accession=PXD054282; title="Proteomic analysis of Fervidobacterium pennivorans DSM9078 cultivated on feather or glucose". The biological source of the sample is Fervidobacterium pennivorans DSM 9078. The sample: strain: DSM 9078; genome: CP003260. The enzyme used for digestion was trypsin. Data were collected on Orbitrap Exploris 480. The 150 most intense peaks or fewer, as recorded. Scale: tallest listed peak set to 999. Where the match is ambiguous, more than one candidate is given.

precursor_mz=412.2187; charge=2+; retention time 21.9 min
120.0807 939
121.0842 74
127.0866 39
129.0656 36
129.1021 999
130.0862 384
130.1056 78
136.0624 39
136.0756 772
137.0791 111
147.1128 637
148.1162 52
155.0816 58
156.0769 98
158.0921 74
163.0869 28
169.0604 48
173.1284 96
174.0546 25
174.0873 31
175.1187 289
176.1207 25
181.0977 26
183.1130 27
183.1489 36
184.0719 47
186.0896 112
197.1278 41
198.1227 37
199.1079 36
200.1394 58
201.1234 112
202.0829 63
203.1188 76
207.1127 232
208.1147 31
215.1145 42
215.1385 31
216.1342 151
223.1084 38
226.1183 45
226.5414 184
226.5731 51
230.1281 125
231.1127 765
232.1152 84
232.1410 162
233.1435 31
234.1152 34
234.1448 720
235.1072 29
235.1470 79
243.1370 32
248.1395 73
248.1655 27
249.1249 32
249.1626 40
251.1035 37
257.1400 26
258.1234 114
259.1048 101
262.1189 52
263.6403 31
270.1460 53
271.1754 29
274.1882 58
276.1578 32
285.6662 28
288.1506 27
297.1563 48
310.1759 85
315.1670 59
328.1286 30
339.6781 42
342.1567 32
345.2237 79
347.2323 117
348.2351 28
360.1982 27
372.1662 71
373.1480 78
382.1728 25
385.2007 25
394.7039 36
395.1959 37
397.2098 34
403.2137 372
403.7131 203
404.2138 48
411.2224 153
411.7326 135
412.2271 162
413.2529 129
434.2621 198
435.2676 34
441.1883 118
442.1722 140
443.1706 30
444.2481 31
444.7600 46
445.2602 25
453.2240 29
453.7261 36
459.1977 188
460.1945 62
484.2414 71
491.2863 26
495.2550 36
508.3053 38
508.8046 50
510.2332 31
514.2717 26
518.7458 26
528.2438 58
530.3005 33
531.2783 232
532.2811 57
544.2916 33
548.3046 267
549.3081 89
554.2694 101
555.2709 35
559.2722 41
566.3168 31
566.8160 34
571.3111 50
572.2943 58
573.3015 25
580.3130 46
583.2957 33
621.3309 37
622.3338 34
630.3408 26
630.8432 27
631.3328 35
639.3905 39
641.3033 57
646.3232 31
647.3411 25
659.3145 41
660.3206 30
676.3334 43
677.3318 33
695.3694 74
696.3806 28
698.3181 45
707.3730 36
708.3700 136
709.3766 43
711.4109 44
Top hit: QFNSLSK (confident)
Molecular formula: C36H58N10O12
Monoisotopic mass: 822.4236 Da
Share of listed intensity explained: 46%
Bond coverage: 6 of 6
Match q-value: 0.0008
From protein: GLUG domain-containing protein (Ferpe_1573, H9UDP4)
Residues: 45-51
Taxon: Fervidobacterium pennivorans
Fragment assignments: 147.1128 y1, 234.1448 y2, 347.2323 y3, 434.2621 y4, 548.3046 y5, 695.3694 y6, 129.1021 y1-H2O, 130.0862 y1-NH3, 216.1342 y2-H2O, 531.2783 y5-NH3, 339.6781 y6-NH3++, 258.1234 b2-H2O, 259.1048 b2-NH3, 372.1662 b3-H2O, 373.1480 b3-NH3, 459.1977 b4-H2O, 659.3145 b6-H2O, 248.1395 a2, 403.2137 parent-H2O++, 297.1563 internal NSL-H2O, 315.1670 internal NSL, 120.0807 imm. F, 121.0842 imm. F 13C, 130.1056 y1-H2O 13C, 148.1162 y1 13C, 235.1470 y2 13C, 348.2351 y3 13C, 403.7131 parent-H2O++ 13C, 404.2138 parent-H2O++ 13C2, 435.2676 y4 13C, 532.2811 y5-NH3 13C, 549.3081 y5 13C, 660.3206 b6-H2O 13C